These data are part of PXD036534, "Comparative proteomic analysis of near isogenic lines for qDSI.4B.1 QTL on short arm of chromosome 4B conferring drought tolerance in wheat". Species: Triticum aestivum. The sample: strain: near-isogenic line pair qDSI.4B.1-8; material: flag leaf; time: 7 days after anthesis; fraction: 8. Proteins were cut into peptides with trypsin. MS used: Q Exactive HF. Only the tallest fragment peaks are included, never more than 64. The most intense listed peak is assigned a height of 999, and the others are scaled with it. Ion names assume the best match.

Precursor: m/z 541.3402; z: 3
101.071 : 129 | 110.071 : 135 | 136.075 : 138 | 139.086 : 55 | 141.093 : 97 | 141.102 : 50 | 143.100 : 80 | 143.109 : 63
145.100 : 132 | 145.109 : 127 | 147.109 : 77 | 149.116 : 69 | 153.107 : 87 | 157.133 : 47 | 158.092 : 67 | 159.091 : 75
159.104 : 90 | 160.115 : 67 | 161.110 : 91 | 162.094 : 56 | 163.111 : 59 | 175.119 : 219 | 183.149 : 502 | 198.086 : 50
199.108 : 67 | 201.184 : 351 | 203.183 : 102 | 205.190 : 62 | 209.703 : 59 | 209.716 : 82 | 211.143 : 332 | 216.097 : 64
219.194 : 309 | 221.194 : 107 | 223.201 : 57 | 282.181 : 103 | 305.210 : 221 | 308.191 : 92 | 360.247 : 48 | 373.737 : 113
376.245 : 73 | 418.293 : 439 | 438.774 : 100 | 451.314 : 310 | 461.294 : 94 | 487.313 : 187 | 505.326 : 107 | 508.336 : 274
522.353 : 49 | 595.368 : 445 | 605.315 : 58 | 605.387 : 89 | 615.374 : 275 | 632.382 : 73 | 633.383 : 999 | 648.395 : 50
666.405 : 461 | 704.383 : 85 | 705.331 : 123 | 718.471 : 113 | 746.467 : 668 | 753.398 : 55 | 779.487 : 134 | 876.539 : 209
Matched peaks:
y1	451.31
y2	508.34
y3	595.37
y4	666.41
y5	779.49
y6	876.54
y6++	438.77
b1	418.29
b2	505.33
b3	633.38
b4	746.47
y4-H2O	648.40
b2-H2O	487.31
b3-H2O	615.37
a3	605.39
a4	718.47
internal-LP-CO	183.15
internal-SQ-H2O	198.09
internal-LP	211.14
internal-SQ	216.10
internal-PLA	282.18
immonium Q	101.07
tag ion	305.21
Proposed sequence: (itraq8)-ISQLPLASGK(itraq8)
Confidence in the match: 99%
Alternatives: none
Modifications: an iTRAQ 8-plex tag on the N-terminus and an iTRAQ 8-plex tag on K10 | Precursor error: -2.2 ppm | Explained intensity: 61% | Bonds covered: 9 of 9 | Order taken from the database: none